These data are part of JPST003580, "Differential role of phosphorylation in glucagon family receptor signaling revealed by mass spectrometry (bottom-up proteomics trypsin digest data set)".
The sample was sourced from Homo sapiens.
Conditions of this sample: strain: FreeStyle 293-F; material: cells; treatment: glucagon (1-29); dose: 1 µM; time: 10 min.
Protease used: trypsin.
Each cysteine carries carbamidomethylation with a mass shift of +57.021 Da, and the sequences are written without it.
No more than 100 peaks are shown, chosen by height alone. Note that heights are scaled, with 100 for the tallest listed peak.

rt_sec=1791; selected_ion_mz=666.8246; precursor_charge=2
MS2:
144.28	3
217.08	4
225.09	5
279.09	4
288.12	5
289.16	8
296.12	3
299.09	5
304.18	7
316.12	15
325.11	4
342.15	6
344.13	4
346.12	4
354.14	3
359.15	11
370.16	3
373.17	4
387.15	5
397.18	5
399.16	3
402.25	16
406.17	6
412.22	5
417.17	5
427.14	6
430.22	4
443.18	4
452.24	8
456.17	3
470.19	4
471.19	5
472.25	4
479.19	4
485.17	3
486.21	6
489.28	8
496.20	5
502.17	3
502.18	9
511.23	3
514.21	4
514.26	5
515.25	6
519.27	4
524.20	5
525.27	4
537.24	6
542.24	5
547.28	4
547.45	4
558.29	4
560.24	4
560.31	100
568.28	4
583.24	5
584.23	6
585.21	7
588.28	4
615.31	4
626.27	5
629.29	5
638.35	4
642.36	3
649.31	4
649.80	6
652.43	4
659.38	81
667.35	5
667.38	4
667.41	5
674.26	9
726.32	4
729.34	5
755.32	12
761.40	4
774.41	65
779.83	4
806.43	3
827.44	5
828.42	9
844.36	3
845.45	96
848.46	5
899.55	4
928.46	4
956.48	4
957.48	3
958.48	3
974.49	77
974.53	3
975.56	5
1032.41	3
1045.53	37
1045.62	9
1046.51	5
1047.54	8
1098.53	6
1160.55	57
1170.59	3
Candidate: ATDAEADVASLNR
Probability correct: 99%
Formula: C53H89N17O23
Precursor error: +2.2 ppm
Intensity explained: 65%
Measured neutral mass: 1331.635 Da
Explained peaks:
m/z 289.16: y2 +NR
m/z 402.25: y3 +L
m/z 489.28: y4 +S
m/z 560.31: y5 +A
m/z 659.38: y6 +V
m/z 774.41: y7 +D
m/z 845.45: y8 +A
m/z 974.49: y9 +E
m/z 1045.53: y10 +A
m/z 1160.55: y11 +D
m/z 288.12: b3 +ATD
m/z 359.15: b4 +A
m/z 674.26: b7 +EAD
m/z 844.36: b9 +VA
m/z 472.25: y4-NH3
m/z 642.36: y6-NH3
m/z 827.44: y8-H2O
m/z 828.42: y8-NH3
m/z 956.48: y9-H2O
m/z 514.26: y10-H2O++
m/z 470.19: b5-H2O
m/z 755.32: b8-H2O
m/z 217.08: TD internal
m/z 373.17: DVAS internal
m/z 387.15: DAEA internal
m/z 957.48: y9-H2O isotope
m/z 958.48: y9-H2O 2nd isotope